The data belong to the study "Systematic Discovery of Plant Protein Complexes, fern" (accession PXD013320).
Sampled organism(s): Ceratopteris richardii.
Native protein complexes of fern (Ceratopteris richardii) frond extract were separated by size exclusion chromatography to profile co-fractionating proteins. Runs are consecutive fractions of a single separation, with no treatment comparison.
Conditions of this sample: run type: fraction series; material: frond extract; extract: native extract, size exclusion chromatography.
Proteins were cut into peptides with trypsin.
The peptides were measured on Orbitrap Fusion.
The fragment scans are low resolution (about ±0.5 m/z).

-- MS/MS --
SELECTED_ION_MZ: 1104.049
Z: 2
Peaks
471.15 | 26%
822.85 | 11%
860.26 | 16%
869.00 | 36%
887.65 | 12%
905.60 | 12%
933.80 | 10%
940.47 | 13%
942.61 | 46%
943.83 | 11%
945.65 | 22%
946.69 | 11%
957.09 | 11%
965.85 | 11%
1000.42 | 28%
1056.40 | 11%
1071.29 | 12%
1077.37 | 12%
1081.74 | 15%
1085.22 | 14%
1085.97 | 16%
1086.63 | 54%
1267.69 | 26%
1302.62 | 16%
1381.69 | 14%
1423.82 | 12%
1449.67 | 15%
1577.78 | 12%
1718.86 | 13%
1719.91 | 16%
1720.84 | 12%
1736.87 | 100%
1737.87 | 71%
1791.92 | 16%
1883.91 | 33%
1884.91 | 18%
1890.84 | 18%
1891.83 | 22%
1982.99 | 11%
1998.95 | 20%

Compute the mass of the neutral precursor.
The calculation (m/z − 1.00728) × 2 returns 2206.083 Da.

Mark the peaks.
y8 905.60, y12 1267.69, y13 +N 1381.69, y17 1736.87, y17++ 869.00, y18 +F 1883.91, y18++ 942.61, y19 +D 1998.95, b4 471.15, b9 940.47, b13 1302.62, b14 +F 1449.67, b15 +Q 1577.78, b17 +TI 1791.92, b18 +V 1890.84, y17-H2O 1718.86, y17-NH3 1719.91, y17-NH3 iso1 1720.84, y17 iso1 1737.87, y18 iso1 1884.91, b18 iso1 1891.83

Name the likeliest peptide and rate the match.
HADFPGSNNGTGFFQTIVGLK
Assignment confidence: 99%

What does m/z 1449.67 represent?
m/z 1449.67 is identified as b14, representing the first 14 residues (HADFPGSNNGTGFF), charge 1+.

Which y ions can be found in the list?
y8, y12, y13, y17, y18 and y19.